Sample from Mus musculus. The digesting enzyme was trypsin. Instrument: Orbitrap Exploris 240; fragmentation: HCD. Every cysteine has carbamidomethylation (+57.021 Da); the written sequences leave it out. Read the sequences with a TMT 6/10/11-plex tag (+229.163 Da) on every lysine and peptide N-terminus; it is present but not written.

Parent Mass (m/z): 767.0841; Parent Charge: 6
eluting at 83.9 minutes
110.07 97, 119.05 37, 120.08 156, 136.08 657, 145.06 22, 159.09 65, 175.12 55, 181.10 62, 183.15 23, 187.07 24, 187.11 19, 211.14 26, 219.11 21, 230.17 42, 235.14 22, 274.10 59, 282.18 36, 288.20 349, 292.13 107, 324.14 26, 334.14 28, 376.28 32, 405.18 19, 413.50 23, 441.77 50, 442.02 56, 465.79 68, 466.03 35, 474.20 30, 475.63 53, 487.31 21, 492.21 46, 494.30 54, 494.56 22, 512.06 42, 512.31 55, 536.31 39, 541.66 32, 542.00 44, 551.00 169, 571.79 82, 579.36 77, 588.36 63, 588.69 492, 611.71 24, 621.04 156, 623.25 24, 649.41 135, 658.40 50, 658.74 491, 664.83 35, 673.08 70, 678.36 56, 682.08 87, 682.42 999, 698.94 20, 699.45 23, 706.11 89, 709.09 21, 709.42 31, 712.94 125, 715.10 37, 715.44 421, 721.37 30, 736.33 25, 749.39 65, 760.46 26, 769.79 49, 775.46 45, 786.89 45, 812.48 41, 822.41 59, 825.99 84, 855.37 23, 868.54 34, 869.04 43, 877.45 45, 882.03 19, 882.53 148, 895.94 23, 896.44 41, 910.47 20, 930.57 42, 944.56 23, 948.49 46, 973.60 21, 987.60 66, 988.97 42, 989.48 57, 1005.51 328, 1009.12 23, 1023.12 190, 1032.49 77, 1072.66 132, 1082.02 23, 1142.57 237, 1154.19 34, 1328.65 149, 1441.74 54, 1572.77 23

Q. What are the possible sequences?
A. EVKDKHPELPLAVYQVSGEFAMLWHGAQAGAFDLR (99%)

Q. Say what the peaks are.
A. 110.07: Imm-H, 120.08: Imm-F, 136.08: Imm-Y, 145.06: internal SG, 159.09: Imm-W, 175.12: y1, 183.15: internal LP-CO, 187.07: internal GE, 187.11: internal VS, 211.14: internal LP, 219.11: internal FA, 230.17: intact tag, 274.10: internal SGE, 282.18: internal PLA, 288.20: y2, 292.13: internal YQ, 324.14: internal WH, 334.14: internal GEF, 405.18: internal GEFA, 465.79: b4++, 475.63: b6+++, 551.00: b8+++, 571.79: y11++, 588.69: b9+++, 621.04: b10+++, 658.74: b11+++, 664.83: y12++, 678.36: y6, 682.42: b12+++, 712.94: b6++, 715.44: b13+++, 721.37: y13++, 749.39: y7, 769.79: b14+++, 786.89: y14++, 812.48: b15+++, 822.41: y15++, 825.99: b8++, 877.45: y8, 882.53: b9++, 895.94: y16++, 896.44: y16++ iso1, 930.57: b4, 948.49: y9, 987.60: b11++, 988.97: y18++, 989.48: y18++ iso1, 1005.51: y10, 1023.12: b12++, 1032.49: y19++, 1072.66: b13++, 1082.02: y20++, 1142.57: y11, 1154.19: b14++, 1328.65: y12, 1441.74: y13, 1572.77: y14

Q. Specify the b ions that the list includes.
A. b4, b6, b8, b9, b10, b11, b12, b13, b14 and b15.

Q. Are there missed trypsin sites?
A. After K3 and K5; 2 in total.

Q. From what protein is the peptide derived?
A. Delta-aminolevulinic acid dehydratase (Alad, P10518), residues 263 to 297.